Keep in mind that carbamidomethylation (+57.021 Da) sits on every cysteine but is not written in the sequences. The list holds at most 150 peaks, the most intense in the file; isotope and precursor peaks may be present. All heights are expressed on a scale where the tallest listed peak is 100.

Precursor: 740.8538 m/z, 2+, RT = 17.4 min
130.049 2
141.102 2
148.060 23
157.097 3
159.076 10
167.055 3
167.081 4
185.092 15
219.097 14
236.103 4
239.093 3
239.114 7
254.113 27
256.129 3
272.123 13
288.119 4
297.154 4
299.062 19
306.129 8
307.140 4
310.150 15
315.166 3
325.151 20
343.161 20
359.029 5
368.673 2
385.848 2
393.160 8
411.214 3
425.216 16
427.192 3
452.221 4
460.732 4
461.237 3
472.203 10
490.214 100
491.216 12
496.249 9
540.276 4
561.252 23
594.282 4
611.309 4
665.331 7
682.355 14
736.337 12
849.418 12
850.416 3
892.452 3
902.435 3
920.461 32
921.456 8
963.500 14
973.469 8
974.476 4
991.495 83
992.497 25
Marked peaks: none made
Likeliest peptide: no reliable match
Precursor neutral mass: 1479.693 Da

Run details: The sample was sourced from Caulobacter vibrioides. Recorded for this sample: strain: NA1000 derivative; material: cells; extract: anti-FLAG co-immunoprecipitation after formaldehyde crosslinking. Protease used: trypsin. How were the spectra acquired? On Q Exactive Plus, using HCD.